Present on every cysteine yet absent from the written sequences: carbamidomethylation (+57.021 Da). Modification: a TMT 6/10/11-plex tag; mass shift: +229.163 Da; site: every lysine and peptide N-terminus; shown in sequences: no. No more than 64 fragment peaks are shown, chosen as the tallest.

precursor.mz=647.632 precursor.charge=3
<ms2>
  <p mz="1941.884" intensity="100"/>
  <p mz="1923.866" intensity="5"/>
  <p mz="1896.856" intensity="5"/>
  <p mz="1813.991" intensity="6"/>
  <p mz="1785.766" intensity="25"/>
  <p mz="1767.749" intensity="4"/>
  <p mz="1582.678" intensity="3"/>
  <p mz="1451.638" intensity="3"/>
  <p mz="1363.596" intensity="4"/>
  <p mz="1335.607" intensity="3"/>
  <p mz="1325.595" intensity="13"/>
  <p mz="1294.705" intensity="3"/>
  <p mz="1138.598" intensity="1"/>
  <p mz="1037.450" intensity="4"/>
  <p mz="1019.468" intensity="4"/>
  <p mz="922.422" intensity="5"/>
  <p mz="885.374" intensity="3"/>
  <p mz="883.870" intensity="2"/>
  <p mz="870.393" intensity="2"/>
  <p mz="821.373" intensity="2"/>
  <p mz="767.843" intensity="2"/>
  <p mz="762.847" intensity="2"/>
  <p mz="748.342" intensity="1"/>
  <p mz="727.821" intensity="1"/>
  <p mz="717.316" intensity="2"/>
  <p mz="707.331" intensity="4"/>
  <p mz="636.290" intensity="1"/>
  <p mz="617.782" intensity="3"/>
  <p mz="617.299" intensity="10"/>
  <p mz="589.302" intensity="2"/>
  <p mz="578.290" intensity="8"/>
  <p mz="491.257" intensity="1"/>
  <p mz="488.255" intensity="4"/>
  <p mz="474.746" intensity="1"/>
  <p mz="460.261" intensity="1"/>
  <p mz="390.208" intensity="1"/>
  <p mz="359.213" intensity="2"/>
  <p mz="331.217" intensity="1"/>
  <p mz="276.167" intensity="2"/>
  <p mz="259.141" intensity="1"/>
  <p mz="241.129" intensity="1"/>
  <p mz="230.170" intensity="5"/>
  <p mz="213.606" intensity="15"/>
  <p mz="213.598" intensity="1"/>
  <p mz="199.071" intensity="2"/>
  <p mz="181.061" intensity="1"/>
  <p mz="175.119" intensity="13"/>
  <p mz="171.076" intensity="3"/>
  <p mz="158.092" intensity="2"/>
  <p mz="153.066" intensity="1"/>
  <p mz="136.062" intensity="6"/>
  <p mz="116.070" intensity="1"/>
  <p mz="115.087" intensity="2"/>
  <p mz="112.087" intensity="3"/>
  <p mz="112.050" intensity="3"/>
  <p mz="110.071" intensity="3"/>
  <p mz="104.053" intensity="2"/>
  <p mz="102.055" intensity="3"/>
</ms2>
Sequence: EEEMRDTNESTNTR (0.99)
Monoisotopic mass: 1939.8744 Da
Cleavages seen: 13 of 13
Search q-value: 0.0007
From protein: Transmembrane emp24 domain-containing protein 10 (TMED10, P49755)
Species: Homo sapiens
Stretches of unproven order: none
Ions assigned: imm E (102.055); imm M (104.053); imm R-NH3 (112.087); y_1-NH3+ (158.092); y_1+ (175.119); tag ion (230.170); y_2-NH3+ (259.141); y_2+ (276.167); a_1+ (331.217); b_1+ (359.213); y_3+ (390.208); a_2+ (460.261); b_2+ (488.255); y_4+ (491.257); y_5+ (578.290); a_3+ (589.302); b_3+ (617.299); b_8++ (617.782); y_6+ (707.331); b_4+ (748.342); y_7+ (821.373); y_8+ (922.422); b_6+ (1019.468); y_9+ (1037.450); a_9+ (1335.607); b_9+ (1363.596); y_13+ (1582.678)

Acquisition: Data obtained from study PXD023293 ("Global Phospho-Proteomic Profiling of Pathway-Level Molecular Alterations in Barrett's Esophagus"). The sample comes from Homo sapiens. Sample details: material: esophageal biopsy; multiplexed: Barrett's esophagus, paired adjacent normal and non-Barrett's control biopsies. Proteolysis was carried out with trypsin. The measurements were made on Q Exactive HF-X. Processing: isotope clusters collapsed and converted to charge 1; other peaks left as measured.